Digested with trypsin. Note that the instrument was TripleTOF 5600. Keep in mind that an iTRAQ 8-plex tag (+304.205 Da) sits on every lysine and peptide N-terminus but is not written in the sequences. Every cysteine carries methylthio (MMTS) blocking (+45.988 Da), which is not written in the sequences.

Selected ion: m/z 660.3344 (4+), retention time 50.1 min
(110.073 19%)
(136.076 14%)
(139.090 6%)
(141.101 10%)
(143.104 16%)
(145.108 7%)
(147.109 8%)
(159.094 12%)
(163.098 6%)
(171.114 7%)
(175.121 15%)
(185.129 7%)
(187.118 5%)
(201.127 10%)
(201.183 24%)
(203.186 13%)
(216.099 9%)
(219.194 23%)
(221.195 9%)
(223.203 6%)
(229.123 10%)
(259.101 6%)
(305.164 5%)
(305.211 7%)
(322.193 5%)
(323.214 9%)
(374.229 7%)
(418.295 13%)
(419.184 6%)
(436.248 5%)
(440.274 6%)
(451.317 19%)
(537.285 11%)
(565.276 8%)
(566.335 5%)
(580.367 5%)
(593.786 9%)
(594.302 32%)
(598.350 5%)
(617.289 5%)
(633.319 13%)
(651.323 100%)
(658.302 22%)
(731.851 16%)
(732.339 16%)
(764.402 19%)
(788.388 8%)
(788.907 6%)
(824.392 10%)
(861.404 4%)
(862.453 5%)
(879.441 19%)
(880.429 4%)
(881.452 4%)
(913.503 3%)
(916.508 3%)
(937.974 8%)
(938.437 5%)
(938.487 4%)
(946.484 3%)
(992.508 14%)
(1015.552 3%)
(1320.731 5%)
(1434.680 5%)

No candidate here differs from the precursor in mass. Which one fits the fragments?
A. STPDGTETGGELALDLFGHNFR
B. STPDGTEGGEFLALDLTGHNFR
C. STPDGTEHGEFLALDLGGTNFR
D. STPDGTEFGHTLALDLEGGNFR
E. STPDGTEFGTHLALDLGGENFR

Best fit: C
Matching the b and y ions to the spectrum gives 2 for A, 2 for B, 15 for C, 3 for D and 4 for E.

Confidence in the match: 99%
Annotated peaks: y1 = 175.121 | y2 = 322.193 | y4 = 537.285 | y5 = 594.302 | y6 = 651.323 | y7 = 764.402 | y8 = 879.441 | y9 = 992.508 | b8 2+ = 565.276 | b9 2+ = 593.786 | b10 2+ = 658.302 | b11 2+ = 731.851 | b12 2+ = 788.388 | b14 2+ = 880.429 | b15 2+ = 937.974 | y2-NH3 = 305.164 | y6-H2O = 633.319 | internal LG = 171.114 | internal LA = 185.129 | internal TN = 216.099 | imm. H = 110.073